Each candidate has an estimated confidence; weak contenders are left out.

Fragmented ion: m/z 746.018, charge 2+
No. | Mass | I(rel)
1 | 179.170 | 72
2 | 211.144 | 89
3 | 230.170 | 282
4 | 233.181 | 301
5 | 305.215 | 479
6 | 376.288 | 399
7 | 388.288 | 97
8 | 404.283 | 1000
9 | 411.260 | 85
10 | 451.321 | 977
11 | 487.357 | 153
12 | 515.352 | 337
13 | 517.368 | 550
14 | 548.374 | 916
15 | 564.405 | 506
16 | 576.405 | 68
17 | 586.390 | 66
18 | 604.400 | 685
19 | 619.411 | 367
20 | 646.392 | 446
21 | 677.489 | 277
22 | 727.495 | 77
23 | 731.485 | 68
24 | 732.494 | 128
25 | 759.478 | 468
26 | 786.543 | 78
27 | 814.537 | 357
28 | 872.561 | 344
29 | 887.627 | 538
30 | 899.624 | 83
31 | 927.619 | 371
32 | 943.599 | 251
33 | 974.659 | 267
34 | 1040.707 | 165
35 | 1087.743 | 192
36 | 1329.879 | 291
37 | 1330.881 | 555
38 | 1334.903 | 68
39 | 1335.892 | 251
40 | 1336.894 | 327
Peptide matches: {"[TMTpro]-VLSPLIIK[TMTpro]": 0.90}
Mods: a TMTpro tag on the N-terminus and a TMTpro tag on K8; Elemental formula: C59[13C]14H129N11[15N]4O16; Share of listed intensity explained: 56%; Bonds covered: 6 of 7; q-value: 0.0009; From protein: E3 ubiquitin-protein ligase RNF169 (RNF169, Q8NCN4); Measured neutral mass: 1490.021 Da; Order not shown by the fragments: P4-L5
Fragment ions:
- 211.144: internal PL
- 305.215: cleaved tag
- 376.288: a1
- 404.283: b1
- 411.260: internal LSPL
- 451.321: y1
- 517.368: b2
- 564.405: y2
- 576.405: a3
- 586.390: b3-H2O
- 604.400: b3
- 677.489: y3
- 786.543: a5
- 814.537: b5
- 887.627: y5
- 899.624: a6
- 927.619: b6
- 974.659: y6
- 1040.707: b7
- 1087.743: y7

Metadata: The sample is from Homo sapiens. Thermal proteome profiling of 20 childhood B cell precursor acute lymphoblastic leukemia cell lines was used to detect functional proteoform groups from peptide melting curves and to link proteoform thermal stability to drug sensitivity. Each TMTpro 16-plex set combines eight heating temperatures (41–63 °C) of two cell lines and was deeply fractionated by HiRIEF before LC-MS/MS. Cells heated 3 min at 8 temperatures (41–63 °C), freeze-thaw lysis, soluble fraction digested with Lys-C/trypsin, TMTpro 16-plex labeled (two cell lines per set), HiRIEF fractionation (pI 3-10), nanoLC C18 on Q Exactive HF, DDA top5 HCD. The sample: material: cells; health: childhood B cell precursor acute lymphoblastic leukemia; extract: soluble protein after heat treatment; fraction: 56. Cleaved with trypsin. These are HCD spectra acquired on Q Exactive HF.